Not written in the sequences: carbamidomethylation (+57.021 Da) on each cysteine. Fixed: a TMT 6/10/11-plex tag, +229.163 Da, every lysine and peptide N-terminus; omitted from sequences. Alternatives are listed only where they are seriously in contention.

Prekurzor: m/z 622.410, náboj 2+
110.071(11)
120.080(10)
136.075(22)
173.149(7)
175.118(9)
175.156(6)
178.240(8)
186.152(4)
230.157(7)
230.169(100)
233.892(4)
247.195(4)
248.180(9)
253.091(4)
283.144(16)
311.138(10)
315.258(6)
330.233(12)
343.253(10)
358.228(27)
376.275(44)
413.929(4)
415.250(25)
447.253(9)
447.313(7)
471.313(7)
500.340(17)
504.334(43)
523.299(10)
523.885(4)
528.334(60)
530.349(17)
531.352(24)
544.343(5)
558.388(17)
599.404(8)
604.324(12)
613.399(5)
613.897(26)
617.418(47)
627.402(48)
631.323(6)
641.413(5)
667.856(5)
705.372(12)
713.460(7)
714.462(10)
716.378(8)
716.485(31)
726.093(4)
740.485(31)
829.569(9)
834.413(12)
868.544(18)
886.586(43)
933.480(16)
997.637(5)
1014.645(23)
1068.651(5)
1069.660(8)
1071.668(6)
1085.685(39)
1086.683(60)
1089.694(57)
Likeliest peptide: QGLVIQK (confident)
Calculated mass: 1242.8066 Da
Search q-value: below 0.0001
Protein: Villin-1 (VIL1, A0ABI7YPH3)
Measured neutral mass: 1242.805 Da
Order not shown by the fragments: none
Fragment ions:
110.071(11) [unassigned]
120.080(10) [unassigned]
136.075(22) [unassigned]
173.149(7) [unassigned]
175.118(9) [unassigned]
175.156(6) [unassigned]
178.240(8) [unassigned]
186.152(4) [unassigned]
230.157(7) [unassigned]
230.169(100) [whole tag]
233.892(4) [unassigned]
247.195(4) [unassigned]
248.180(9) [unassigned]
253.091(4) [unassigned]
283.144(16) [unassigned]
311.138(10) [unassigned]
315.258(6) [unassigned]
330.233(12) [a1]
343.253(10) [unassigned]
358.228(27) [b1]
376.275(44) [y1]
413.929(4) [unassigned]
415.250(25) [b2]
447.253(9) [unassigned]
447.313(7) [unassigned]
471.313(7) [unassigned]
500.340(17) [a3]
504.334(43) [y2]
523.299(10) [unassigned]
523.885(4) [unassigned]
528.334(60) [b3]
530.349(17) [unassigned]
531.352(24) [unassigned]
544.343(5) [unassigned]
558.388(17) [unassigned]
599.404(8) [y3-H2O]
604.324(12) [unassigned]
613.399(5) [precursor-H2O++]
613.897(26) [precursor-NH3++]
617.418(47) [y3]
627.402(48) [b4]
631.323(6) [unassigned]
641.413(5) [unassigned]
667.856(5) [unassigned]
705.372(12) [unassigned]
713.460(7) [unassigned]
714.462(10) [unassigned]
716.378(8) [unassigned]
716.485(31) [y4]
726.093(4) [unassigned]
740.485(31) [b5]
829.569(9) [y5]
834.413(12) [unassigned]
868.544(18) [b6]
886.586(43) [y6]
933.480(16) [unassigned]
997.637(5) [unassigned]
1014.645(23) [unassigned]
1068.651(5) [unassigned]
1069.660(8) [unassigned]
1071.668(6) [unassigned]
1085.685(39) [unassigned]
1086.683(60) [unassigned]
1089.694(57) [unassigned]

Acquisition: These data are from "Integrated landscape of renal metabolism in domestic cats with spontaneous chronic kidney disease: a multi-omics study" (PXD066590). Species of origin: Felis catus. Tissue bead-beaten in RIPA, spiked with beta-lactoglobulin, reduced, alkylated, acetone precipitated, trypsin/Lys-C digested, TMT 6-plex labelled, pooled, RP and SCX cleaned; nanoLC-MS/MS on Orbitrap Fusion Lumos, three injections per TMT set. The sample: material: kidney cortex. Digestion of the proteins employed trypsin. Acquired on Orbitrap Fusion Lumos.